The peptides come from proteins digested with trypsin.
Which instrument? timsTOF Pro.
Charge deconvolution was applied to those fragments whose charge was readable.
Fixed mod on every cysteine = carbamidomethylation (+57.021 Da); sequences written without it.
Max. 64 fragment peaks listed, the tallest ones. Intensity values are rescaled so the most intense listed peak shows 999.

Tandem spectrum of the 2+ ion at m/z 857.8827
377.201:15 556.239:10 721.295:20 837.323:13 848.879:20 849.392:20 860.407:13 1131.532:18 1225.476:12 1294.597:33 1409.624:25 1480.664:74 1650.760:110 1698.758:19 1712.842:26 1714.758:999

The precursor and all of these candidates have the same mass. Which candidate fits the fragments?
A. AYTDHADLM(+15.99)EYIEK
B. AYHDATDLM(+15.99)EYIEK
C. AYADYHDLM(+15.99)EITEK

C, i.e. AYADYHDLM(+15.99)EITEK.

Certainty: confident, 99%
Peak annotations:
- y_3, 377.201
- b_6, 721.295
- precursor-H2O^2, 848.879
- y_9, 1131.532
- b_10, 1225.476
- y_10, 1294.597
- y_11, 1409.624
- y_12, 1480.664
- precursor, 1714.758